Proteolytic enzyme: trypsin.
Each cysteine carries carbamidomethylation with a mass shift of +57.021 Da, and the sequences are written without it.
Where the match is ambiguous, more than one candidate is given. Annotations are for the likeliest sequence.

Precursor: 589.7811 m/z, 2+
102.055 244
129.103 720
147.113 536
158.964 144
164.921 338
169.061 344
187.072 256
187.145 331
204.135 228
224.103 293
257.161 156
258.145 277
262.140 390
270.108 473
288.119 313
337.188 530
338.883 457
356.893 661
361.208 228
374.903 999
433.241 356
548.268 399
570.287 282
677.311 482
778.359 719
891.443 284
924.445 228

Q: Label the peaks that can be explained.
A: 147.11 (y1); 433.24 (y4); 548.27 (y5); 677.31 (y6); 778.36 (y7); 891.44 (y8); 187.07 (b2); 288.12 (b3); 129.10 (y1-H2O); 257.16 (y2-H2O); 258.15 (y2-NH3); 169.06 (b2-H2O); 270.11 (b3-H2O); 102.06 (a1)

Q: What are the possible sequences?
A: EGTLTEDGTQK [99%]

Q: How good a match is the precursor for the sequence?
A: The error is +1.2 ppm, given a calculated m/z of 589.7804.

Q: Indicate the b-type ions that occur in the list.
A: b2 and b3.